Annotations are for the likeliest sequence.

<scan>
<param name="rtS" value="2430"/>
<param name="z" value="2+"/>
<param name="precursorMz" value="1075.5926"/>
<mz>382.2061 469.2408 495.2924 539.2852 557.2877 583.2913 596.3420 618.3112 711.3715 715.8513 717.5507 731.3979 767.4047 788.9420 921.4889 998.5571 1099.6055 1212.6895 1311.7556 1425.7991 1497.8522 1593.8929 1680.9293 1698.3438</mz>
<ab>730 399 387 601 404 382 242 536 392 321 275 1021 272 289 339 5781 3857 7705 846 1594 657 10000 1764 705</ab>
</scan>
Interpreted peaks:
- 618.31: y_6
- 731.40: y_7
- 998.56: y_10
- 1099.61: y_11
- 1212.69: y_12
- 1311.76: y_13
- 1425.80: y_14
- 1593.89: y_16
- 1680.93: y_17
- 788.94: y_16-NH3 2+
- 539.29: b_5-H2O
- 495.29: internal PANVL
- 596.34: internal PANVLT
Rank 1: ELINSPANVLTPAVLAEEAAK
Confidence in the match: high
Modified residues: none; Molecular formula: C95H160N24O32; Mass error: +3.5 ppm; Intensity explained: 88%

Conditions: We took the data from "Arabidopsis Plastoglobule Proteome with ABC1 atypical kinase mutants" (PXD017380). Sample origin: Arabidopsis thaliana. Sample details: strain: Col-0; time: 2.5 weeks growth; medium: soil, 16 hour photoperiod. The proteins had been digested by trypsin. The spectra were recorded on Q Exactive.